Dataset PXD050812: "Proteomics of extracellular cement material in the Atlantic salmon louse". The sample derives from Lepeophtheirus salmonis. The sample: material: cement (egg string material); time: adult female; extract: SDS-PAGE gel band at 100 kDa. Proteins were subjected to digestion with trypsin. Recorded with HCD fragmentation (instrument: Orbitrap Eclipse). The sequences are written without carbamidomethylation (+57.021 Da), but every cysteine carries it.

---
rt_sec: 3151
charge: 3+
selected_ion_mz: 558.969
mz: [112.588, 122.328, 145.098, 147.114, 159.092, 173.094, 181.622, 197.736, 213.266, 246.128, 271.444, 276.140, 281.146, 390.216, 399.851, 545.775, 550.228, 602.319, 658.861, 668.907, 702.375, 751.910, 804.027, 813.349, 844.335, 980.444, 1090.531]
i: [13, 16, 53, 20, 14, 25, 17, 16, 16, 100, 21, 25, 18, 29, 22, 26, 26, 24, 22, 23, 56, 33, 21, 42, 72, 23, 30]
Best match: TAVSLLNDLQKDETK (prob. 0.90)
Elemental formula: C71H123N19O27 | Calculated monoisotopic mass: 1673.8836 Da | Matched intensity: 36% | Bond coverage: 6 of 14
Annotation: 147.114 = y1 +K, 1090.531 = y9, 545.775 = y9++, 602.319 = y10++ +L, 658.861 = y11++ +L, 702.375 = y12++ +S, 751.910 = y13++ +V, 173.094 = b2 +TA, 145.098 = a2